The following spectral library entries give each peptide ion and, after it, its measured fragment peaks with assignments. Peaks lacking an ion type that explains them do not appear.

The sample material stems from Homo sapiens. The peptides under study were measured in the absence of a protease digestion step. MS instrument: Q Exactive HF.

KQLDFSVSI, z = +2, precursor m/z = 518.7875
72.082	615	imm. V
84.081	314	imm. K-NH3
86.097	890	imm. L/I
120.081	188	imm. F
132.102	599	y1
187.108	80	int SV
201.123	170	y2-H2O
219.134	999	y2
257.161	77	b2
485.272	70	b4
632.342	127	b5
701.361	262	b6-H2O
719.373	214	b6
818.441	175	b7
How sure: 99%

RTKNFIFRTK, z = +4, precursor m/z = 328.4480
112.087	68	imm. R-NH3
120.081	999	imm. F
129.102	435	y1-H2O
130.087	75	y1-NH3
240.145	97	b2-H2O
258.156	104	b2
276.168	71	y4++
304.177	66	int FR
386.251	165	b3
404.262	63	y3
405.224	48	int FRT
533.318	88	y4-H2O
534.305	83	y4-NH3
551.329	701	y4
664.411	248	y5
How sure: 99%